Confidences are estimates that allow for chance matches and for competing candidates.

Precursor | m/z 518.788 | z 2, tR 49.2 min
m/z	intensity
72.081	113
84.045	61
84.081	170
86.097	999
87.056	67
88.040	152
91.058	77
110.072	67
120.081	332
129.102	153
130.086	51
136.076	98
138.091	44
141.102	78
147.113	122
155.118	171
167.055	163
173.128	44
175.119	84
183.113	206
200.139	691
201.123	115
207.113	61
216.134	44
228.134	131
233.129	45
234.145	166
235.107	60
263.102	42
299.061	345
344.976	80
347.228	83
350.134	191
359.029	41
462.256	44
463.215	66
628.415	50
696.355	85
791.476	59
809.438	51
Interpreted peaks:
- 147.11: y1
- 234.15: y2
- 347.23: y3
- 462.26: y4
- 696.36: y6
- 809.44: y7
- 228.13: b2
- 129.10: y1-18
- 130.09: y1-17
- 216.13: y2-18
- 87.06: a1
- 200.14: a2
- 173.13: int(LS-28)
- 183.11: int(LS-18)
- 201.12: int(LS)
- 207.11: int(SF-28)
- 235.11: int(SF)
- 263.10: int(FD)
- 350.13: int(SFD)
- 463.22: int(LSFD)
- 84.08: immonium K-17
- 86.10: immonium L/I
- 88.04: immonium D
- 120.08: immonium F
Possible sequences:
1. NLLSFDLSK (0.99)
Cleavages seen: 6 of 8
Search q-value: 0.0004
Precursor neutral mass: 1035.561 Da
Order taken from the database: N1-L2, S4-F5

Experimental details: Proteolytic enzyme: trypsin. Fragmentation was done with HCD.